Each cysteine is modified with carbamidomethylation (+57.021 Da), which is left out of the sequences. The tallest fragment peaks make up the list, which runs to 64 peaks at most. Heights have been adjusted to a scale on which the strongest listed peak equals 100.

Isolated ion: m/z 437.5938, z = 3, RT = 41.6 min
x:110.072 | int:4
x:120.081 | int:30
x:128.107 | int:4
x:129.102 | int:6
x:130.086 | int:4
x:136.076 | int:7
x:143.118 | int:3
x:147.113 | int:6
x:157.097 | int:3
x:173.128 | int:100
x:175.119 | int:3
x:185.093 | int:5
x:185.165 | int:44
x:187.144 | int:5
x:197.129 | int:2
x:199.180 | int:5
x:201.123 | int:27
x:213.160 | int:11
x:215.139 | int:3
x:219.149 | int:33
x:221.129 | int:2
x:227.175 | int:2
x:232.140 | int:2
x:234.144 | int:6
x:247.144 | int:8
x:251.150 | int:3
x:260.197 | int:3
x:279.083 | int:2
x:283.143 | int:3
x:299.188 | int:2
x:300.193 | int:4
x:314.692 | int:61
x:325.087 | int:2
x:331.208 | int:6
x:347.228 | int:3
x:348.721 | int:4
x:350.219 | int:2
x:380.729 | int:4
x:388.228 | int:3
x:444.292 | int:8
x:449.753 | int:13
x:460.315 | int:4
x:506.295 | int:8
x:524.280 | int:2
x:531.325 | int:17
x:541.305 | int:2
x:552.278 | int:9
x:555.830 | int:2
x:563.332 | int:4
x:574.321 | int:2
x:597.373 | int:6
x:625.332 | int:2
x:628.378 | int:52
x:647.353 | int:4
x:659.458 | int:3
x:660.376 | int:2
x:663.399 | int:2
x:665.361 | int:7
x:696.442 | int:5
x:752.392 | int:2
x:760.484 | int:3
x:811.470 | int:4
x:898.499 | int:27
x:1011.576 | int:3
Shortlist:
- SIVISDVHLLSK (near certain)
Chemical formula: C59H103N15O18; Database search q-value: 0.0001; Protein match: Molybdenum cofactor biosynthesis protein 1 (PSYICH_LOCUS13744, A0A9P0GKZ0); Position in protein: 520-531; Stretches of unproven order: S1-I2
Peak assignments:
| m/z | ion |
|---|---|
| 173.128 | a2 |
| 898.499 | y8 |
| 201.123 | b2 |
| 449.753 | y8^2 |
| 506.295 | y9^2 |
| 147.113 | y1 |
| 129.102 | y1-18 |
| 234.144 | y2 |
| 597.373 | y5 |
| 696.442 | y6 |
| 460.315 | y4 |
| 110.072 | H immonium |
| 811.470 | y7 |
| 130.086 | y1-17 |
| 300.193 | b3 |
| 348.721 | y6^2 |
| 347.228 | y3 |
| 1011.576 | y9 |
| 299.188 | y5^2 |
| 555.830 | y10^2 |
| 350.219 | internal VHL |

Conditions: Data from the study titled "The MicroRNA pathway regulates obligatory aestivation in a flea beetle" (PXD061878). The biological source of the sample is Psylliodes chrysocephalus. The sample: material: whole body, adult females (pool of 4). Digestion of the proteins employed trypsin. Acquired on Q Exactive with HCD.